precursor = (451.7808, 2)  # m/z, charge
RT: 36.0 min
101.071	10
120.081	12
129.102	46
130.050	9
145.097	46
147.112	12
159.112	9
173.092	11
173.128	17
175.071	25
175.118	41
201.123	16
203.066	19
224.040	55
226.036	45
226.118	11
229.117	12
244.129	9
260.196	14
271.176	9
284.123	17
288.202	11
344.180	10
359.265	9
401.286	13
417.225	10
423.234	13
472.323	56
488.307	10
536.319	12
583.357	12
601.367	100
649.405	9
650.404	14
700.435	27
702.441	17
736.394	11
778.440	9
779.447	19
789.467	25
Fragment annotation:
  129.10 y1-H2O
  147.11 y1
  173.13 a2
  201.12 b2
  260.20 y2
  359.27 y3
  488.31 y4
  702.44 y6
  789.47 y7
Potential peptides:
1. LSTLEVLK, probability 90%
PTMs: none | Formula: C41H75N9O13 | Intensity explained: 20% | Bonds covered: 6 of 7 | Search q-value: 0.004 | Measured neutral mass: 901.547 Da | Residues the ladder does not order: T3-L4
Probably co-isolated: TAGVDKEILTFR (3+), giving b2 173.09, y1 175.12, y3 423.23, y4 536.32, y5 649.41, y6 778.44

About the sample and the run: Protein digestion was performed with trypsin. Note that the instrument was Q Exactive HF.